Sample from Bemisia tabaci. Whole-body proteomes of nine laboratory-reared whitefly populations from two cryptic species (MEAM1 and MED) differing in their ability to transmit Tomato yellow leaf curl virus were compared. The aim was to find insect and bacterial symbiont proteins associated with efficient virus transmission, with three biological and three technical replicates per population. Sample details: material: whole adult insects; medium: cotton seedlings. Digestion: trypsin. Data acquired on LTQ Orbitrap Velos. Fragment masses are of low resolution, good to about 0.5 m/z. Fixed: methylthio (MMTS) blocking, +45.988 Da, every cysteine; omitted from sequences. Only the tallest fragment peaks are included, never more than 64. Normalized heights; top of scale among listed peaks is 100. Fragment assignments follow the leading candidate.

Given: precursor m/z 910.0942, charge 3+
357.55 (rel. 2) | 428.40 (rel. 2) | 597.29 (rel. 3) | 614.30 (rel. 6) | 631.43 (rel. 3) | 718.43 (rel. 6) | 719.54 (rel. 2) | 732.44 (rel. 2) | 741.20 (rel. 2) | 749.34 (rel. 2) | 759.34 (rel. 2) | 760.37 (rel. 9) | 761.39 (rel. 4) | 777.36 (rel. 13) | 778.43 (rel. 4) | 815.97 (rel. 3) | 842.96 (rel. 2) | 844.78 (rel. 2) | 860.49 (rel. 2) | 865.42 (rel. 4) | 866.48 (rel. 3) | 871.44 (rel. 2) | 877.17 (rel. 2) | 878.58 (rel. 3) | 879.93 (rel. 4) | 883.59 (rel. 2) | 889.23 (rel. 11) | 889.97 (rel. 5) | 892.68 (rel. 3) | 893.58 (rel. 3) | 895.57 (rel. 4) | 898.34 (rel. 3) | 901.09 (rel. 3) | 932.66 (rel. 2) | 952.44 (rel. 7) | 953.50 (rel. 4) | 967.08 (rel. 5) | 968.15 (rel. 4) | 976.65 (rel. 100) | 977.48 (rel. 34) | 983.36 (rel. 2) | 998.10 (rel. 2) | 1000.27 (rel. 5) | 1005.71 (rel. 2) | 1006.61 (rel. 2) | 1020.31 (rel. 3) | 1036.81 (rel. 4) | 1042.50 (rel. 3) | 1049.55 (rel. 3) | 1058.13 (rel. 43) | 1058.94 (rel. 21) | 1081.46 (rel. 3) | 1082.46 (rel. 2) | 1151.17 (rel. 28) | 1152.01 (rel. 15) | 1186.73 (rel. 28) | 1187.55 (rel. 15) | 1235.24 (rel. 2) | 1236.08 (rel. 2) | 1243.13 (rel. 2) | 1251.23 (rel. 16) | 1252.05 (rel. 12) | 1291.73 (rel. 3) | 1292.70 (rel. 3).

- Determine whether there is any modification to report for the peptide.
  No modification to report.

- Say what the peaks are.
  {"y6": 631.43, "y7 +S": 718.43, "y8 +F": 865.42, "y9 +S": 952.44, "y10 +E": 1081.46, "y18²⁺": 976.65, "y19²⁺ +Y": 1058.13, "y20²⁺ +W": 1151.17, "y21²⁺ +A": 1186.73, "y22²⁺ +E": 1251.23, "b5": 614.30, "b6 +Y": 777.36, "b15²⁺": 889.23, "b22²⁺": 1235.24, "b23²⁺ +L": 1291.73, "b5-NH3": 597.29, "b6-H2O": 759.34, "b6-NH3": 760.37, "y7 iso1": 719.54, "b6-NH3 iso1": 761.39, "b6 iso1": 778.43, "y8 iso1": 866.48, "y10 iso1": 1082.46}

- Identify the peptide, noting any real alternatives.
    NLEAWYPPGHGDFYESFSNSGLLK (99%)